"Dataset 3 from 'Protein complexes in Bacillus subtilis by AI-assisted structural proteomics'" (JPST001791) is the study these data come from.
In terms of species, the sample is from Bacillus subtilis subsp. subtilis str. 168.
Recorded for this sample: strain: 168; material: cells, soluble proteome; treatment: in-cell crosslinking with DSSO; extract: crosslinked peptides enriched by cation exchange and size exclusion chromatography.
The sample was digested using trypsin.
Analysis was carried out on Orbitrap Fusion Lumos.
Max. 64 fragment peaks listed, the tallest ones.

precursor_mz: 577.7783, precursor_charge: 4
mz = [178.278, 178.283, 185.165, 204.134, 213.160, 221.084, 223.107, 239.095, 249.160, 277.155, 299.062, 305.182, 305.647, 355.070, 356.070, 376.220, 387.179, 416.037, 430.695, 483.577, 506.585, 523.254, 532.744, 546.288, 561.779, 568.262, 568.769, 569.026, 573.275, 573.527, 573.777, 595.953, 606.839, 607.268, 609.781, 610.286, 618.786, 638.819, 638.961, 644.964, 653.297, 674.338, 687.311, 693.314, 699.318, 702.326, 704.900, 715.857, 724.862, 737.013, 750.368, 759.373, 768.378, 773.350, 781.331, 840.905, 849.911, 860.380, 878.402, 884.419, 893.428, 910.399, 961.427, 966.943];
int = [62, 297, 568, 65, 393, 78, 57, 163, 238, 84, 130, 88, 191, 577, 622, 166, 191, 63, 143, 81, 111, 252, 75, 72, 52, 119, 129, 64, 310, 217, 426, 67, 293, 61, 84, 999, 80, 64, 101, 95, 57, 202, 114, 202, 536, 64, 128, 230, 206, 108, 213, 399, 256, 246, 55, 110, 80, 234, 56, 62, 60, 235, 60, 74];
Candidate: VLYITAHPHDEATSYSM(ox)ATGK
Confidence: 0.99
Molecular formula: C101H154N26O34S
Calculated monoisotopic mass: 2307.0841 Da
Precursor mass error: -0.0 ppm
Intensity explained: 67%
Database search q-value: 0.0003
From protein: FMN-dependent NADH:quinone oxidoreductase 2 (azoR2, O32224)
Organism: Bacillus subtilis
Observed mass: 2307.084 Da
Stretches of unproven order: T5-E11, G20-K21
Explained peaks:
610.286	y6+
185.165	a2+
699.318	y19+++
573.777	prec-NH3++++ M+1
759.373	b14-H2O++
213.160	b2+
573.275	prec-H2O++++
768.378	b14++
523.254	y5+
773.350	y7+
249.160	int LY-CO
910.399	y17++
860.380	y8+
715.857	b13-H2O++
573.527	prec-NH3++++
724.862	b13++
674.338	b12++
305.647	y6++
387.179	y7++
376.220	b3+
430.695	y8++
840.905	b15-H2O++
737.013	y20+++
644.964	b17+++
305.182	y3+
277.155	int LY
483.577	b13+++
849.911	b15++
966.943	b17++
546.288	y6-CH4SO+
595.953	b16+++
204.134	y2+
638.819	b11++
702.326	b19+++
884.419	b16-H2O++
607.268	y17+++
961.427	y9+
893.428	b16++
878.402	y17-CH4SO++
561.779	prec-CH4SO++++